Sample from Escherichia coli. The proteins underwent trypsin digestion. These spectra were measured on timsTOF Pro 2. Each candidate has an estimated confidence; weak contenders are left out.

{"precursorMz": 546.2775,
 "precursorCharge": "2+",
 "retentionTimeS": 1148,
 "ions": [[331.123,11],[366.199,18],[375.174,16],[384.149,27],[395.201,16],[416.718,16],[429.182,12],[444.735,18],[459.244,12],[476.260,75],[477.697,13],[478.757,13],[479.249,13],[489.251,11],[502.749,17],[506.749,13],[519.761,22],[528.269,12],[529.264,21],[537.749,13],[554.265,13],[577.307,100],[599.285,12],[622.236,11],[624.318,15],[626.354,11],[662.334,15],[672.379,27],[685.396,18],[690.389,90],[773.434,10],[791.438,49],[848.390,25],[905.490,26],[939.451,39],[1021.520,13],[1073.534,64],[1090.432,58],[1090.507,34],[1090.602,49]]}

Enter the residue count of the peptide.
10 amino acid residues.

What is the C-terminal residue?
R = arginine.

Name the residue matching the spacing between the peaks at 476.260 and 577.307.
Here the gap is 101.047, a match for threonine (T) with its residue mass of 101.048.

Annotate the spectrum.
476.260 y4 | 577.307 y5 | 690.389 y6 | 791.438 y7 | 672.379 y6-H2O | 773.434 y7-H2O | 444.735 y8-NH3++ | 384.149 b4-H2O | 331.123 int. DNT

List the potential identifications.
ADNTLTFGPR
How sure: 0.99

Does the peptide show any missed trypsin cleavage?
None present.

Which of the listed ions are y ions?
y4, y5, y6 and y7.

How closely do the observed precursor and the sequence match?
Calculation gives m/z 546.2776, hence an error of -0.3 ppm.